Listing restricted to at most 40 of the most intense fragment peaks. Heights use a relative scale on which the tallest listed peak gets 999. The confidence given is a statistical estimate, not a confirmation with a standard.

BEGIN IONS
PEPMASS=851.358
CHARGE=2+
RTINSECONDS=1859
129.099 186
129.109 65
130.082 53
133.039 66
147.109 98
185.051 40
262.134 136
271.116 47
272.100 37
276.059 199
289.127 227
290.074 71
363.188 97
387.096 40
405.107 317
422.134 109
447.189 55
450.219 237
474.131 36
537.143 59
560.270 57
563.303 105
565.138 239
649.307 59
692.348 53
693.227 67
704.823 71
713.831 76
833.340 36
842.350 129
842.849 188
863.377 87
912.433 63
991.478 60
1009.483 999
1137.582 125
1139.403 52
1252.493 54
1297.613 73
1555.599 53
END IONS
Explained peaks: 363.188 [y3] | 450.219 [y4] | 563.303 [y5] | 692.348 [y6] | 912.433 [y8] | 1009.483 [y9] | 1137.582 [y10] | 1297.613 [y11] | 649.307 [y11²⁺] | 713.831 [y12²⁺] | 405.107 [b3] | 565.138 [b4] | 693.227 [b5] | 1139.403 [b9] | 1252.493 [b10] | 1555.599 [b13] | 991.478 [y9-H2O] | 704.823 [y12-H2O²⁺] | 387.096 [b3-H2O] | 537.143 [a4] | 842.350 [p-H2O²⁺] | 842.849 [p-NH3²⁺] | 447.189 [int. PGYE] | 560.270 [int. PGYEI]
Rank 1: C[Carbamidomethyl]DEC[Carbamidomethyl]KPGYEISTDK (very strong)
PTMs: carbamidomethylation on C1 and carbamidomethylation on C4
Molecular formula: C69H108N18O28S2
Intensity explained: 69%
Cleavages seen: 10 of 13
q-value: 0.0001
Organism: Giardia intestinalis
Measured neutral mass: 1700.701 Da
Residues the ladder does not order: C1-D2, G7-Y8, T12-D13

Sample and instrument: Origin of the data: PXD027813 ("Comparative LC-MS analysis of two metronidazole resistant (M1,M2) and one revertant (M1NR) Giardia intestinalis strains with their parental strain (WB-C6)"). Sample organism: Giardia lamblia ATCC 50803. Proteomic comparison of two UV-mutagenesis-derived, in vitro selected metronidazole-resistant Giardia intestinalis lines (M1, M2) and a spontaneous sensitive revertant (M1NR) with their parental line WB-C6, to find changes underlying metronidazole resistance. Four replicates per line were grown without metronidazole; M1 was also grown with 20 µM metronidazole. Sample conditions: material: trophozoite cells; medium: TYI-S-33; strain: WB-C6; genotype: parental, metronidazole sensitive. enzyme=trypsin. Mass spectrometer: Q Exactive Plus. Fragmentation method: HCD.